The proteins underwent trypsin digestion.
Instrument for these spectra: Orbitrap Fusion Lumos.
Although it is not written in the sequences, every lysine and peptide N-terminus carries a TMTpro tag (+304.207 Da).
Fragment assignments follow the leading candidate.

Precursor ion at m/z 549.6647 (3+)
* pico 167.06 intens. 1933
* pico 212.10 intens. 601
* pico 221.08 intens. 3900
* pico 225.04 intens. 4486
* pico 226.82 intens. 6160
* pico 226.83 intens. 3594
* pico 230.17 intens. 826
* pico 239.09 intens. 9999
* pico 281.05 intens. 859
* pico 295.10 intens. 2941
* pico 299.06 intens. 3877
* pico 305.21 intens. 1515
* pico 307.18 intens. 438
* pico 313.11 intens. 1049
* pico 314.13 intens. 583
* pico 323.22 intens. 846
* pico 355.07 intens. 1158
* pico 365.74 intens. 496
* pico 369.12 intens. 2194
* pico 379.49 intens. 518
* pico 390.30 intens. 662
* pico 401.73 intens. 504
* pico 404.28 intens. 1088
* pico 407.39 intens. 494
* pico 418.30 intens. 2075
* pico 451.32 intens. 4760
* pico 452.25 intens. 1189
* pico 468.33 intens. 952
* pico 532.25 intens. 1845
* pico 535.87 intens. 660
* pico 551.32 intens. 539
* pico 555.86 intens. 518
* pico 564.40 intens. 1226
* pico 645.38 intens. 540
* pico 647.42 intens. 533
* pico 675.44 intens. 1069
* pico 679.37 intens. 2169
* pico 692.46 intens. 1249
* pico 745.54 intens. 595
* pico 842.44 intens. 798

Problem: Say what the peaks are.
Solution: 451.32 = y1 +K, 564.40 = y2 +I, 692.46 = y3 +Q, 452.25 = b1 +M(+15.99), 551.32 = b2 +V, 679.37 = b3 +Q, 842.44 = b4 +Y, 675.44 = y3-NH3, 305.21 = tag ion

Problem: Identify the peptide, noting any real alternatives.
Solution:
1) M(+15.99)VQYLQIK [confident]

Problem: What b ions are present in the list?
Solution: b1, b2, b3 and b4.

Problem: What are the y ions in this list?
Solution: y1, y2 and y3.

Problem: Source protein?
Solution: Uncharacterized protein (Bd0746, Q6MPU5), residues 120 to 127.

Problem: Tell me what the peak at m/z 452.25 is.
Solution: That's b1 at m/z 452.25, in other words the first residue (M), charge 1+.